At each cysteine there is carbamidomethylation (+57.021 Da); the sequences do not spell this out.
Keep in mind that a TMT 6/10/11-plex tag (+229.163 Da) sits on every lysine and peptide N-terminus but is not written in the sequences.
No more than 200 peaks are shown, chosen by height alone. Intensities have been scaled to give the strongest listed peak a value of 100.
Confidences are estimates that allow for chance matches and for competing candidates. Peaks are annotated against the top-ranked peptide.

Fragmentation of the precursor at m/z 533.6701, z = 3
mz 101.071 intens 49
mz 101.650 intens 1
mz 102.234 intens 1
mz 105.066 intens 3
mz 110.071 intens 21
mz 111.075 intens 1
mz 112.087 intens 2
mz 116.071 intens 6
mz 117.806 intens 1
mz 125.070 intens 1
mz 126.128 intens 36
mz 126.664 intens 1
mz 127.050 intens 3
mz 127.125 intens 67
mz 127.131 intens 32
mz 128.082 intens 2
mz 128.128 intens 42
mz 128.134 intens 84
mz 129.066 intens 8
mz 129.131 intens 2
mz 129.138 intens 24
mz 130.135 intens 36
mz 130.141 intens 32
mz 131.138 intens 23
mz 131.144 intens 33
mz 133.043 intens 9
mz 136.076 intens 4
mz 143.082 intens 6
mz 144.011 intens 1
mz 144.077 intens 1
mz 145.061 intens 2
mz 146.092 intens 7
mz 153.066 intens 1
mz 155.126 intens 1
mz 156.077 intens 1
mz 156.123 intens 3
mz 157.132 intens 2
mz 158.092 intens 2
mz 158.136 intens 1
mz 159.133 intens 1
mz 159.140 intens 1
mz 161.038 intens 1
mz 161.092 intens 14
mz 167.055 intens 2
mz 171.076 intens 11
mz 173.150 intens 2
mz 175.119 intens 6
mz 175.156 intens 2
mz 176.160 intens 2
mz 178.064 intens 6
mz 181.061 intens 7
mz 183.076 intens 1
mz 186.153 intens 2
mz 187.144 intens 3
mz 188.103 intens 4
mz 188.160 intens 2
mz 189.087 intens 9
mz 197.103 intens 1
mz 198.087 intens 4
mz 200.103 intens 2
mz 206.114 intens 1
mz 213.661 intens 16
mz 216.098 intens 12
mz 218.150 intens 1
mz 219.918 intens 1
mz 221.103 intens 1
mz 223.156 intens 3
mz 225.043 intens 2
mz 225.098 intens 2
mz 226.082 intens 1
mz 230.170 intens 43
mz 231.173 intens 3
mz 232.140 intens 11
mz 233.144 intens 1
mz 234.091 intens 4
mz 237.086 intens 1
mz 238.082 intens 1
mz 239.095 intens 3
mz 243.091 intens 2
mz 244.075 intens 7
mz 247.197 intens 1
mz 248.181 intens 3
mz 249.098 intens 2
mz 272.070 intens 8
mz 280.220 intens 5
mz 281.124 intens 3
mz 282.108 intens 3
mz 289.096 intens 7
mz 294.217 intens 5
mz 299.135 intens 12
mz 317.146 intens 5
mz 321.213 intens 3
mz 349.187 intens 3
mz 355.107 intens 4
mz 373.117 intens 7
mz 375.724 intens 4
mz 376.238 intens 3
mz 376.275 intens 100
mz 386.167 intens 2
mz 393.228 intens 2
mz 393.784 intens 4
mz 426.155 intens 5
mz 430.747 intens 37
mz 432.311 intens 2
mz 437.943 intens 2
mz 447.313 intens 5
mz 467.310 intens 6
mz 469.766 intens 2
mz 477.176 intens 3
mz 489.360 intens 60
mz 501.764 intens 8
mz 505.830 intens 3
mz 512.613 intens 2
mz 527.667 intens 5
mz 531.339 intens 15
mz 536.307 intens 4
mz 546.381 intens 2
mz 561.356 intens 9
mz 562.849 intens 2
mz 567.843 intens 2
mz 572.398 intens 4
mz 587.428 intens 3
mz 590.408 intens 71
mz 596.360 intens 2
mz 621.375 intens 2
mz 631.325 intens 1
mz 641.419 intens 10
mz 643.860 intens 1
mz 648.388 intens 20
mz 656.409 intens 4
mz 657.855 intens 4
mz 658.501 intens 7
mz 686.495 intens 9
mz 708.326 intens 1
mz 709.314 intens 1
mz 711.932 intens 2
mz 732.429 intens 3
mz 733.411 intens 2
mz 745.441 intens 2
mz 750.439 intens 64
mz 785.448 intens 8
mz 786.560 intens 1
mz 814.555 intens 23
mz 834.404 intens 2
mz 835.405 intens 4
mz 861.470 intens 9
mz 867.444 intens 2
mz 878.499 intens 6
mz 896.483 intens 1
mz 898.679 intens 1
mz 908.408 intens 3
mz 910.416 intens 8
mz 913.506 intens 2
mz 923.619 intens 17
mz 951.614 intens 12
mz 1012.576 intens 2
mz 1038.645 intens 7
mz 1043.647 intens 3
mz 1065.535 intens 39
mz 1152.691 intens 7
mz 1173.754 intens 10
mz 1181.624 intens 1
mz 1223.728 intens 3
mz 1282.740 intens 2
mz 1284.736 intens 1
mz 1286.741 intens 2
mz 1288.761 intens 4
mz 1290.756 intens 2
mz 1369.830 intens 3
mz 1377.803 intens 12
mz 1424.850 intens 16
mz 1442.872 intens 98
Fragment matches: y1 +K = 376.275; y2 +A = 447.313; y3 +N = 561.356; y4 +S = 648.388; y5 +H = 785.448; y5²⁺ = 393.228; y6 +Q = 913.506; y7 +V = 1012.576; b1 +K = 587.428; b1²⁺ = 294.217; b2 +V = 686.495; b3 +Q = 814.555; b4 +H = 951.614; b5 +S = 1038.645; b6 +N = 1152.691; b7 +A = 1223.728; y6-NH3 = 896.483; b4-H2O²⁺ = 467.310; b6-H2O²⁺ = 567.843; a2 = 658.501; a3 = 786.560; a4 = 923.619; precursor-H2O³⁺ = 527.667; imm. Q = 101.071; imm. H = 110.071; cleaved tag = 230.170; tag reporter = 126.128; tag reporter = 127.125; tag reporter = 127.131; tag reporter = 128.128; tag reporter = 128.134; tag reporter = 129.131; tag reporter = 129.138; tag reporter = 130.135; tag reporter = 130.141; tag reporter = 131.138; tag reporter = 131.144; imm. H iso1 = 111.075; cleaved tag iso1 = 231.173
Best match: KVQHSNAK (prob. 0.99)
Modifications: only the fixed ones; Bond coverage: 7 of 7

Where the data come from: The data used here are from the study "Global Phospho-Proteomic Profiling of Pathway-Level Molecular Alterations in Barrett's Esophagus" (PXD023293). The analysed material came from Homo sapiens. Experimental condition: material: esophageal biopsy; multiplexed: Barrett's esophagus, paired adjacent normal and non-Barrett's control biopsies. Cleaved with trypsin. For these measurements the instrument was Q Exactive HF-X. Fragment peaks have been charge-reduced to 1+ wherever their charge could be determined.